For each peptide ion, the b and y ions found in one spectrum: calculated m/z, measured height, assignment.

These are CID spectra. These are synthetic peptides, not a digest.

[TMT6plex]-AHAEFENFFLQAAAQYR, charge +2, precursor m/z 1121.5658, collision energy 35
{338.1823, 40} "y2",
{438.2662, 430} "b2",
{460.7511, 40} "y8²⁺",
{466.2408, 100} "y3",
{509.3033, 380} "b3",
{534.2853, 10} "y9²⁺",
{537.2780, 180} "y4",
{588.2878, 210} "b8²⁺",
{608.3151, 280} "y5",
{638.3459, 719} "b4",
{661.8220, 140} "b9²⁺",
{664.8409, 30} "y11²⁺",
{679.3522, 430} "y6",
{718.3640, 120} "b10²⁺",
{729.3622, 50} "y12²⁺",
{782.3933, 160} "b11²⁺",
{785.4144, 350} "b5",
{802.8964, 70} "y13²⁺",
{807.4108, 539} "y7",
{817.9119, 180} "b12²⁺",
{853.4304, 80} "b13²⁺",
{867.4177, 60} "y14²⁺",
{888.9490, 30} "b14²⁺",
{902.9363, 40} "y15²⁺",
{914.4570, 699} "b6",
{920.4948, 490} "y8",
{952.9783, 50} "b15²⁺",
{971.4658, 460} "y16²⁺",
{1028.4999, 609} "b7",
{1034.5099, 160} "b16²⁺",
{1067.5632, 999} "y9",
{1175.5682, 599} "b8",
{1214.6317, 450} "y10",
{1322.6367, 490} "b9",
{1328.6746, 989} "y11",
{1435.7208, 410} "b10",
{1457.7172, 539} "y12",
{1563.7793, 330} "b11",
{1604.7856, 899} "y13",
{1634.8164, 190} "b12",
{1705.8535, 150} "b13",
{1733.8282, 529} "y14",
{1776.8907, 60} "b14",
{1804.8654, 539} "y15",
{1904.9492, 60} "b15",
{1941.9242, 380} "y16"

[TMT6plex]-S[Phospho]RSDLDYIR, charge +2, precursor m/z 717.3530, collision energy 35
{397.1686, 10} "b1",
{434.7100, 40} "b5²⁺",
{451.2664, 999} "y3",
{553.2697, 20} "b2",
{566.2933, 40} "y4",
{573.7551, 20} "b7²⁺",
{630.2972, 20} "b8²⁺",
{640.3017, 30} "b3",
{679.3774, 629} "y5",
{755.3287, 230} "b4",
{794.4043, 40} "y6",
{868.4127, 50} "b5",
{881.4363, 80} "y7",
{983.4396, 340} "b6",
{1037.5375, 20} "y8",
{1146.5029, 10} "b7",
{1259.5870, 40} "b8"

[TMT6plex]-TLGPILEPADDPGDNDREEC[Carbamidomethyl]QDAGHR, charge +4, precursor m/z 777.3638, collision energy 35
{342.1646, 20} "y6²⁺",
{440.2365, 10} "y4",
{444.3019, 10} "b2",
{501.3234, 60} "b3",
{585.9081, 120} "y15³⁺",
{624.2505, 10} "y16³⁺",
{683.3220, 20} "y6",
{711.4603, 260} "b5",
{718.6227, 999} "y19³⁺",
{743.8080, 30} "y12²⁺",
{761.6370, 90} "y20³⁺",
{799.3317, 30} "y21³⁺",
{824.5443, 100} "b6",
{878.3586, 100} "y15²⁺",
{935.8721, 30} "y16²⁺",
{953.5869, 260} "b7",
{978.1121, 10} "b25³⁺",
{993.3856, 60} "y17²⁺",
{1028.9041, 40} "y18²⁺",
{1077.4305, 869} "y19²⁺",
{1132.5476, 20} "b19²⁺",
{1141.9518, 60} "y20²⁺",
{1198.4938, 20} "y21²⁺",
{1351.7307, 10} "b11"

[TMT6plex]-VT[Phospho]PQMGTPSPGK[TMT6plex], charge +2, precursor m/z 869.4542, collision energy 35
{329.2386, 30} "b1",
{376.2757, 110} "y1",
{510.2526, 160} "b2",
{530.3500, 160} "y3",
{614.8315, 20} "y10²⁺",
{617.3820, 40} "y4",
{714.4348, 290} "y5",
{735.3640, 60} "b4",
{815.4824, 70} "y6",
{923.4259, 20} "b6",
{1003.5444, 70} "y8",
{1024.4736, 20} "b7",
{1208.5583, 20} "b9",
{1228.6558, 999} "y10",
{1362.6326, 40} "b11"

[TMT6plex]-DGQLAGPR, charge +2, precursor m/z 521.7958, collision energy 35
{175.1190, 90} "y1",
{272.1717, 60} "y2",
{321.1901, 10} "y6²⁺",
{329.1932, 110} "y3",
{345.1971, 450} "b1",
{349.7008, 20} "y7²⁺",
{400.2303, 140} "y4",
{402.2186, 80} "b2",
{530.2772, 340} "b3",
{641.3729, 60} "y6",
{643.3613, 579} "b4",
{698.3944, 879} "y7",
{714.3984, 999} "b5",
{771.4199, 719} "b6",
{868.4726, 120} "b7"

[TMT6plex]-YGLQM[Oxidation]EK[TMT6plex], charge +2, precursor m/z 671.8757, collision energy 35
{376.2757, 839} "y1",
{393.2336, 769} "b1",
{450.2550, 410} "b2",
{475.7625, 20} "y6²⁺",
{505.3183, 370} "y2",
{563.3391, 999} "b3",
{652.3537, 290} "y3",
{691.3976, 849} "b4",
{780.4123, 470} "y4",
{838.4330, 160} "b5",
{893.4964, 210} "y5",
{950.5178, 899} "y6",
{967.4756, 649} "b6"

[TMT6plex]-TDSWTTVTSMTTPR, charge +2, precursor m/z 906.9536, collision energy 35
{331.2179, 210} "b1",
{446.2448, 999} "b2",
{446.7315, 79} "y8²⁺",
{474.2671, 158} "y4",
{533.2769, 210} "b3",
{547.7792, 53} "y10²⁺",
{605.3076, 26} "y5",
{640.8188, 105} "y11²⁺",
{692.3396, 158} "y6",
{719.3562, 473} "b4",
{741.8483, 105} "y13²⁺",
{793.3873, 368} "y7",
{820.4039, 210} "b5",
{892.4557, 368} "y8",
{921.4515, 158} "b6",
{993.5034, 368} "y9",
{1020.5200, 315} "b7",
{1094.5510, 473} "y10",
{1121.5676, 158} "b8",
{1208.5996, 158} "b9",
{1280.6304, 237} "y11",
{1339.6401, 79} "b10",
{1367.6624, 973} "y12",
{1440.6879, 79} "b11",
{1482.6893, 263} "y13",
{1541.7355, 26} "b12",
{1638.7882, 79} "b13"

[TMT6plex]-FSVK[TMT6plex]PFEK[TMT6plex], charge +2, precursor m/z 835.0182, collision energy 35
{375.2234, 50} "y4²⁺",
{376.2757, 330} "y1",
{377.2386, 190} "b1",
{460.8021, 30} "b4²⁺",
{464.2707, 130} "b2",
{505.3183, 50} "y2",
{509.3285, 10} "b5²⁺",
{553.8524, 120} "y5²⁺",
{563.3391, 110} "b3",
{582.8627, 10} "b6²⁺",
{603.3865, 60} "y6²⁺",
{647.3840, 390} "b7²⁺",
{652.3867, 30} "y3",
{749.4395, 999} "y4",
{920.5970, 709} "b4",
{1017.6497, 20} "b5",
{1106.6974, 270} "y5",
{1164.7181, 70} "b6",
{1205.7659, 90} "y6",
{1292.7979, 260} "y7",
{1293.7607, 270} "b7"

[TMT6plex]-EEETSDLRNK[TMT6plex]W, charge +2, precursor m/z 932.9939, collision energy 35
{359.2128, 60} "b1",
{473.2952, 100} "y5²⁺",
{488.2554, 80} "b2",
{562.3550, 40} "y2",
{574.3247, 10} "y7²⁺",
{595.2985, 10} "b8²⁺",
{617.2980, 130} "b3",
{624.8485, 50} "y8²⁺",
{676.3979, 170} "y3",
{689.3698, 60} "y9²⁺",
{718.3456, 50} "b4",
{753.8911, 190} "y10²⁺",
{805.3777, 40} "b5",
{830.9490, 260} "b10²⁺",
{832.4991, 70} "y4",
{920.4047, 619} "b6",
{945.5831, 999} "y5",
{1033.4886, 30} "b7",
{1060.6101, 40} "y6",
{1147.6421, 50} "y7",
{1189.5898, 50} "b8",
{1248.6898, 100} "y8",
{1303.6327, 20} "b9",
{1377.7324, 50} "y9",
{1506.7750, 50} "y10"

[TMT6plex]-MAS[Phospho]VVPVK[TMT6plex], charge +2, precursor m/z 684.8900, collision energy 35
{336.2363, 20} "y4²⁺",
{361.2107, 80} "b1",
{376.2757, 450} "y1",
{385.7705, 70} "y5²⁺",
{432.2478, 120} "b2",
{475.3441, 110} "y2",
{572.3969, 999} "y3",
{599.2462, 150} "b3",
{671.4653, 270} "y4",
{698.3146, 30} "b4",
{770.5338, 270} "y5",
{797.3830, 539} "b5",
{894.4357, 30} "b6",
{937.5321, 50} "y6",
{993.5042, 290} "b7",
{1008.5692, 30} "y7"

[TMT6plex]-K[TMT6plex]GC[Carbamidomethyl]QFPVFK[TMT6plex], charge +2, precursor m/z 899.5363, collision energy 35
{376.2757, 310} "y1",
{466.7730, 60} "b4²⁺",
{523.3442, 470} "y2",
{540.3073, 160} "b5²⁺",
{587.4281, 320} "b1",
{588.8336, 80} "b6²⁺",
{622.4125, 40} "y3",
{638.3679, 220} "b7²⁺",
{644.4496, 80} "b2",
{711.9020, 80} "b8²⁺",
{719.4653, 999} "y4",
{804.4802, 50} "b3",
{866.5338, 280} "y5",
{932.5388, 350} "b4",
{994.5923, 60} "y6",
{1079.6072, 699} "b5",
{1154.6229, 60} "y7",
{1176.6599, 40} "b6",
{1211.6444, 420} "y8",
{1275.7284, 310} "b7",
{1422.7968, 260} "b8"

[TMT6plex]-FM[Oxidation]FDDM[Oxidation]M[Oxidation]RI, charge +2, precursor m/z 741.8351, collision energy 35
{582.2738, 500} "y4",
{697.3008, 749} "y5",
{786.3694, 749} "b4",
{901.3963, 999} "b5"